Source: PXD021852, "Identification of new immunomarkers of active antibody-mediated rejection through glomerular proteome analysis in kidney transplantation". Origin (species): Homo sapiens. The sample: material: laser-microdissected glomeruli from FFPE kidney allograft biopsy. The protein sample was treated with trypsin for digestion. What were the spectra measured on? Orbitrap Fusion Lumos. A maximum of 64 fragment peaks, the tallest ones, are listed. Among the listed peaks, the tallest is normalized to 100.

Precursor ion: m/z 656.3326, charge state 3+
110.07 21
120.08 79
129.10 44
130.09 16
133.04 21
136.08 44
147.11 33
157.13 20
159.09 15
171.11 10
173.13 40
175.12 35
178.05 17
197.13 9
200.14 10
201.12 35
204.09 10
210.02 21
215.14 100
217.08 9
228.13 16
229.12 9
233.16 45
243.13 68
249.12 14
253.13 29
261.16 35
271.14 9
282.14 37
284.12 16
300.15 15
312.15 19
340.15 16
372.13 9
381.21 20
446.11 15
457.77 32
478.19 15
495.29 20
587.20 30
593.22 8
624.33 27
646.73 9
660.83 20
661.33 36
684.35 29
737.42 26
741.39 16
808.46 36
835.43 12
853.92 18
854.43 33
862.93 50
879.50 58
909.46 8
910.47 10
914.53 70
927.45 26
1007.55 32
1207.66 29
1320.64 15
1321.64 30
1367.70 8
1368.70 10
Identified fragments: [(129.10, "y1-H2O+"), (130.09, "y1-NH3+"), (133.04, "immonium C(cam)"), (136.08, "immonium Y"), (147.11, "y1+"), (173.13, "int SL-CO"), (201.12, "int SL"), (215.14, "a2+"), (243.13, "b2+"), (271.14, "int QAA"), (282.14, "int LEG-H2O"), (300.15, "int LEG"), (340.15, "b3-H2O+"), (495.29, "y4+"), (624.33, "y5+"), (684.35, "y12++"), (737.42, "y6+"), (808.46, "y7+"), (853.92, "y15-H2O++"), (854.43, "y15-H2O++ iso1"), (862.93, "y15++"), (879.50, "y8+"), (927.45, "y16++"), (1007.55, "y9+"), (1207.66, "y11+"), (1367.70, "y12+"), (1368.70, "y12+ iso1")]
Candidates:
* LES[Formyl]ELC[Carbamidomethyl]SLQAALEGYKK, probability 85%
PTMs: formylation on S3 and carbamidomethylation on C6
Chemical formula: C85H139N21O30S
Precursor mass error: +2.1 ppm
Intensity explained: 53%
From protein: Keratin, type II cuticular Hb2 (KRT82, Q9NSB4)
Taxon: Homo sapiens
Measured neutral mass: 1965.976 Da
Order taken from the database: S3-L5, S7-L8, G14-K16